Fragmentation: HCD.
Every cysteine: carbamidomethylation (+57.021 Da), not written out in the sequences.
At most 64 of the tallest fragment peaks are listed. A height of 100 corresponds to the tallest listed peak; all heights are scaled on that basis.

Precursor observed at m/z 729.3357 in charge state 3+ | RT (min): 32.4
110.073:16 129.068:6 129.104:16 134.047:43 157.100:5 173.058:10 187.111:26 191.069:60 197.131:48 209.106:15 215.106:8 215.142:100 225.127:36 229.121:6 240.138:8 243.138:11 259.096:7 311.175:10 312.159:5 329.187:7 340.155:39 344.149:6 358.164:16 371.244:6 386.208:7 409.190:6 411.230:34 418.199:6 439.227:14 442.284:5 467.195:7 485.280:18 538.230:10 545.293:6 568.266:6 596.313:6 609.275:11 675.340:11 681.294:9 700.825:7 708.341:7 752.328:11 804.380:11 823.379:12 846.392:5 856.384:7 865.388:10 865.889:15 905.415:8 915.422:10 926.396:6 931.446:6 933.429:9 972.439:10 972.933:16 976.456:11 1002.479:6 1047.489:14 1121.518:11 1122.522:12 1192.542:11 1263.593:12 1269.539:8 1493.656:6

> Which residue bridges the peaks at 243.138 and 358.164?
The residue matching the gap of 115.026 is aspartate (D), residue mass 115.027.

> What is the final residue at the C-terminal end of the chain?
Asparagine, written N.

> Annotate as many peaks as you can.
| m/z | ion |
|---|---|
| 134.047 | y1 |
| 191.069 | y2 |
| 418.199 | y5 |
| 675.340 | y7 |
| 804.380 | y8 |
| 933.429 | y9 |
| 1121.518 | y11 |
| 1192.542 | y12 |
| 1263.593 | y13 |
| 700.825 | y14++ |
| 865.388 | y17++ |
| 972.439 | y19++ |
| 243.138 | b2 |
| 358.164 | b3 |
| 173.058 | y2-H2O |
| 915.422 | y9-H2O |
| 856.384 | y17-H2O++ |
| 225.127 | b2-H2O |
| 340.155 | b3-H2O |
| 439.227 | b4-H2O |
| 568.266 | b5-H2O |
| 905.415 | b8-H2O |
| 976.456 | b9-H2O |
| 1047.489 | b10-H2O |
| 1493.656 | b14-H2O |
| 215.142 | a2 |
| 129.068 | int. AG |
| 129.104 | int. GV-CO |
| 157.100 | int. GV |
| 187.111 | int. DV-CO |
| 209.106 | int. AH |
| 215.106 | int. DV |
| 229.121 | int. LD |
| 259.096 | int. EE |
| 311.175 | int. KEA-H2O |
| 329.187 | int. KEA |
| 344.149 | int. DVE |
| 386.208 | int. KEAG |
| 409.190 | int. EAHA |
| 467.195 | int. EEAH |
| 110.073 | immonium H |
| 865.889 | y17++ M+1 |
| 972.933 | y19++ M+1 |
| 1122.522 | y11 M+1 |

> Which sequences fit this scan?
ELDVEEAHAASTEEKEAGVGN[Deamidated] - 99%

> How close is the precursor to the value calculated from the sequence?
Error in ppm: +8.9 (calculated m/z 729.3292).

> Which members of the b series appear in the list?
b2 and b3.

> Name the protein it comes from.
m7GpppX diphosphatase (DCPS, Q96C86), residues 14 to 34.